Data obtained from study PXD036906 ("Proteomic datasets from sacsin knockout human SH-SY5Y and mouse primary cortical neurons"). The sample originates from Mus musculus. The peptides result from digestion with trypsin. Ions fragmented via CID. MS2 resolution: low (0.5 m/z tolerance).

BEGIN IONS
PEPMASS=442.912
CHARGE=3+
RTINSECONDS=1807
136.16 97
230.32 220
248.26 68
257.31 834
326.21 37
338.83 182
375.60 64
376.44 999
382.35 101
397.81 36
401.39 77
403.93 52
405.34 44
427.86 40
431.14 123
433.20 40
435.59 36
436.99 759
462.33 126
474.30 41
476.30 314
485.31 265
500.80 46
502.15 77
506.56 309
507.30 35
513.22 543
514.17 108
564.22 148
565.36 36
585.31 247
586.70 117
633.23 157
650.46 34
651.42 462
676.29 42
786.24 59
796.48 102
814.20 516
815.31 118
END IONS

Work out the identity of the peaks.
| m/z | ion |
|---|---|
| 136.16 | imm. Y |
| 257.31 | y2²⁺ |
| 326.21 | b4²⁺ |
| 338.83 | y3²⁺ |
| 376.44 | y1 |
| 382.35 | y4²⁺ |
| 401.39 | b2 |
| 436.99 | parent-H2O³⁺ |
| 476.30 | b6²⁺ |
| 513.22 | y2 |
| 514.17 | y2 13C |
| 564.22 | b3 |
| 565.36 | b3 13C |
| 633.23 | b4-H2O |
| 651.42 | b4 |
| 676.29 | y3 |
| 796.48 | b5-H2O |
| 814.20 | b5 |
| 815.31 | b5 13C |

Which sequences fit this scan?
* [TMT6plex]-NGYSYHK[TMT6plex]	99%